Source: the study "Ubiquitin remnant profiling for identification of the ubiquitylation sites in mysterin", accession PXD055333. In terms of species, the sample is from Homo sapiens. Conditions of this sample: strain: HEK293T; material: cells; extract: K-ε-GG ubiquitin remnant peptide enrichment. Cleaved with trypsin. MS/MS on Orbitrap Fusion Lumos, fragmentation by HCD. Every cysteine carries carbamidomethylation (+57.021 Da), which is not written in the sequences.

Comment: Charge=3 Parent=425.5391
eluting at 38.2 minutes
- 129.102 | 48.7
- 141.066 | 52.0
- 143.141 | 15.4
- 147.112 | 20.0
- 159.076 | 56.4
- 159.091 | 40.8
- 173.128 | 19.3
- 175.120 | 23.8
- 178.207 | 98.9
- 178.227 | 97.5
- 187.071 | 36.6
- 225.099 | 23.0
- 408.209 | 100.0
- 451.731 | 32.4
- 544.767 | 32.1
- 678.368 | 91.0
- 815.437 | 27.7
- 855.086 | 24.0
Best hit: GEWSHGFK(+114.04)GR
Estimated probability: 99%
Could also be: none in contention
Mods: a diglycine remnant of ubiquitin on K8 | Chemical formula: C56H79N19O16 | Calculated monoisotopic mass: 1273.5952 Da | Precursor mass error: +0.2 ppm | Share of listed intensity explained: 55% | Cleavages seen: 5 of 9 | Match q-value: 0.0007 | From protein: Junctophilin-1 (JPH1, Q9HDC5)
Peak annotations: 175.12 y1, 678.37 y5, 815.44 y6, 408.21 y6(2+), 451.73 y7(2+), 544.77 y8(2+), 187.07 b2, 159.08 a2, 225.10 int. SH, 159.09 imm W